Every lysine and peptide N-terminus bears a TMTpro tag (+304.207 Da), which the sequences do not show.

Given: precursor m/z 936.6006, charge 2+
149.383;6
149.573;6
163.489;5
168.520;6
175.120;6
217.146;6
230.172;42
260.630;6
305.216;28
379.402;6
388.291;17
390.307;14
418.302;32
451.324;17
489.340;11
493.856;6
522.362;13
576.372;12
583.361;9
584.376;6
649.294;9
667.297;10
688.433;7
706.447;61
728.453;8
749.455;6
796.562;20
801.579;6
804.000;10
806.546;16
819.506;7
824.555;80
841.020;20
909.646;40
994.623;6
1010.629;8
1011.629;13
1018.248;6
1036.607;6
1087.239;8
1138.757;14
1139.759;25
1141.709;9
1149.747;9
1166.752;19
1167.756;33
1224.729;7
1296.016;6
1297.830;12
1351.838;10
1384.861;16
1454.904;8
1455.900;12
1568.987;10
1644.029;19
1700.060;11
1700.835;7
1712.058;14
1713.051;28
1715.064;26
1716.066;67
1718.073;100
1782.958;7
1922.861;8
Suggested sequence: LASGTKPSAK
How sure: 99%
Other contenders: none
Monoisotopic mass: 1871.1662 Da
Error: +10.9 ppm
Share of listed intensity explained: 23%
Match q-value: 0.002
Measured neutral mass: 1871.187 Da
Order taken from the database: G4-T5, P7-S8
Fragment annotation: 451.324 = y1 | 522.362 = y2 | 706.447 = y4 | 1138.757 = y5 | 1454.904 = y9 | 418.302 = b1 | 489.340 = b2 | 576.372 = b3 | 1166.752 = b6 | 688.433 = y4-H2O | 390.307 = a1 | 305.216 = tag ion | 1455.900 = y9 iso1

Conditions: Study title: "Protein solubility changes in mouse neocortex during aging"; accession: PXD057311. The sample was obtained from Mus musculus. Sample conditions: run type: fraction series; material: neocortex; fraction: basic pH fraction 30. Digested with trypsin. The spectra come from Orbitrap Exploris 480, and fragmentation was by HCD.